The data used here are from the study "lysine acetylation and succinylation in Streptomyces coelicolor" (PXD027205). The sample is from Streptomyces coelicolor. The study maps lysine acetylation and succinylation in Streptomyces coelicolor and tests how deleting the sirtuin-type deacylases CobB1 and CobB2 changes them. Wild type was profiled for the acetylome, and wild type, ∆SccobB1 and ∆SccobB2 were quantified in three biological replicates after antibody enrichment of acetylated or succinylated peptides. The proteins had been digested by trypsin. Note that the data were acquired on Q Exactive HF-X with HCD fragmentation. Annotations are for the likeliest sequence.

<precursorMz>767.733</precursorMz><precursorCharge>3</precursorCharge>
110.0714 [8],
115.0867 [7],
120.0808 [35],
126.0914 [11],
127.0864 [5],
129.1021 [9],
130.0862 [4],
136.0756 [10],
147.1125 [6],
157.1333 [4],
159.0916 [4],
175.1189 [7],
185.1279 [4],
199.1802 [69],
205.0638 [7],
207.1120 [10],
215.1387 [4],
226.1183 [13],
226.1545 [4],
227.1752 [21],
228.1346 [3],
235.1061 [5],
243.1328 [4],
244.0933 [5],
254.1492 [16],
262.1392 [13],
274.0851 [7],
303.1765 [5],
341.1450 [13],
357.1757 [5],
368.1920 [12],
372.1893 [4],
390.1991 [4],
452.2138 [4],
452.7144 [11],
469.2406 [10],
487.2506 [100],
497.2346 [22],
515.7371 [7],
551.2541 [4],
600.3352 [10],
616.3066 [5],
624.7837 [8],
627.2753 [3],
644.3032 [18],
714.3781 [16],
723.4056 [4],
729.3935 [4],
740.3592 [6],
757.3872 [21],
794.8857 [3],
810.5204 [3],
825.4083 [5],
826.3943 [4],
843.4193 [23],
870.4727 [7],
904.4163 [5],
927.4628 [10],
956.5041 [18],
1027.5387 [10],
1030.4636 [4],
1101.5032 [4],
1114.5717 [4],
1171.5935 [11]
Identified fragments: 147.1125 y1 | 262.1392 y2 | 390.1991 y3 | 487.2506 y4 | 600.3352 y5 | 714.3781 y6 | 843.4193 y7 | 956.5041 y8 | 1027.5387 y9 | 1114.5717 y10 | 1171.5935 y11 | 227.1752 b2 | 723.4056 b6 | 870.4727 b7 | 129.1021 y1-H2O | 130.0862 y1-NH3 | 372.1893 y3-H2O | 469.2406 y4-H2O | 825.4083 y7-H2O | 826.3943 y7-NH3 | 199.1802 a2 | 157.1333 internal AL-CO | 185.1279 internal AL | 205.0638 internal M(+15.99)G | 215.1387 internal LE-CO | 226.1183 internal PQ | 226.1545 internal PK(+27.99)-CO | 228.1346 internal NL | 243.1328 internal LE | 244.0933 internal NE | 254.1492 internal PK(+27.99) | 341.1450 internal PQD | 357.1757 internal LEN | 368.1920 internal PK(+27.99)N | 497.2346 internal PK(+27.99)NE | 644.3032 internal PK(+27.99)NEF | 757.3872 internal PK(+27.99)NEFL | 120.0808 Imm-F
Best match: LIPK(+27.99)NEFLM(+15.99)GSALENLPQDK (90%)
Modified residues: formylation on K4 and oxidation on M9 | Theoretical neutral mass: 2300.1722 Da | Share of listed intensity explained: 77% | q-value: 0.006 | Source protein: Probable adenylyltransferase/sulfurtransferase MoeZ (SCO5178, Q9FCL0) | Residues: 325-344 | Organism: Streptomyces coelicolor | Observed mass: 2300.177 Da | Order taken from the database: P3-E6, L8-M9